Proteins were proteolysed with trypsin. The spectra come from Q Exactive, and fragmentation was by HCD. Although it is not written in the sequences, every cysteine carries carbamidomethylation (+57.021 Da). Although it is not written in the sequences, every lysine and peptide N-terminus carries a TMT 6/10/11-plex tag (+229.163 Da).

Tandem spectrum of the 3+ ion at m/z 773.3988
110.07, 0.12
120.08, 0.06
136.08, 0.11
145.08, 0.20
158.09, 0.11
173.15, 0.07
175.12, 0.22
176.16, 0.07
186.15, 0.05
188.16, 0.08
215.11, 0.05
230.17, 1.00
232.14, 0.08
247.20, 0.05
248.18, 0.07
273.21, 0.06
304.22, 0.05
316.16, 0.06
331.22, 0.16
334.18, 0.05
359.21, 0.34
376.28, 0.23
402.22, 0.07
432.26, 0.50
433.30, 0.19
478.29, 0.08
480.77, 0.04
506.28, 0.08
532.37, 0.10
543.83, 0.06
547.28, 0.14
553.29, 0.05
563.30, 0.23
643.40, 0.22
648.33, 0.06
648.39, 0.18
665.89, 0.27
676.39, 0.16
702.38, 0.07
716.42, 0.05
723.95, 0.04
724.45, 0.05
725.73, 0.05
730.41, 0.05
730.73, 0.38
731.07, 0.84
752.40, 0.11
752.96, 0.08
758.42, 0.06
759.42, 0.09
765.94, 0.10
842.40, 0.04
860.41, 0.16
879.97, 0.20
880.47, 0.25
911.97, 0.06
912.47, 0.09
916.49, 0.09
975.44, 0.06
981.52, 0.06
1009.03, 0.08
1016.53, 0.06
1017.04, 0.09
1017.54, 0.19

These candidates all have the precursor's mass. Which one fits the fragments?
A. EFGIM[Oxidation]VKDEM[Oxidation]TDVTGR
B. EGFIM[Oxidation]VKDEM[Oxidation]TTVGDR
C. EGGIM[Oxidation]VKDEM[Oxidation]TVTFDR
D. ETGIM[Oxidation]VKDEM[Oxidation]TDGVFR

A (EFGIM[Oxidation]VKDEM[Oxidation]TDVTGR).

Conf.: 0.99
Annotation:
120.08,F immonium
158.09,y1-NH3
175.12,y1
215.11,y2-NH3
230.17,intact tag
232.14,y2
316.16,y3-NH3
331.22,a1
359.21,b1
432.26,y4
478.29,a2
506.28,b2
547.28,y5
563.30,b3
648.33,y6
648.39,a4
676.39,b4
759.42,b5-CH4SO
860.41,y8-CH4SO
975.44,y9-CH4SO